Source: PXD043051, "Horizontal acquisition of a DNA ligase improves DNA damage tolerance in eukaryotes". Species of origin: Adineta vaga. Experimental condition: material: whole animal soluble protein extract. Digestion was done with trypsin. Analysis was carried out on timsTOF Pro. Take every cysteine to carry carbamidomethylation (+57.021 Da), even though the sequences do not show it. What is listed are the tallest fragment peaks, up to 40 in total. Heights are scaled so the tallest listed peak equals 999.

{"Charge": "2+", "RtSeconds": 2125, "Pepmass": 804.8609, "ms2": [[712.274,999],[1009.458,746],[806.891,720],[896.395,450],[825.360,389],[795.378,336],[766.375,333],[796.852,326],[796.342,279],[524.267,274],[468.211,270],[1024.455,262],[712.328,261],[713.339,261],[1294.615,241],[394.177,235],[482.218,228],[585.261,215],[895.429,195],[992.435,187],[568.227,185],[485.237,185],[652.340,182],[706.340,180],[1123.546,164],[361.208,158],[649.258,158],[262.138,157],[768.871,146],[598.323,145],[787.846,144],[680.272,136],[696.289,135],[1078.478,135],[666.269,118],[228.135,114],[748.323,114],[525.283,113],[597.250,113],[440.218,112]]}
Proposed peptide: LNNNEQALN(deam)DCFR (99%)
Elemental formula: C65H101N21O25S
Backbone bonds with an ion: 8 of 12
Precursor neutral mass: 1607.707 Da
Order not shown by the fragments: N3-E5, C11-R13
Ion assignments:
mz,ion
482.22,y3
597.25,y4
712.27,y5
825.36,y6
896.40,y7
1024.46,y8
748.32,y12^2
228.14,b2
585.26,b5
696.29,b6-17
796.34,p-17^2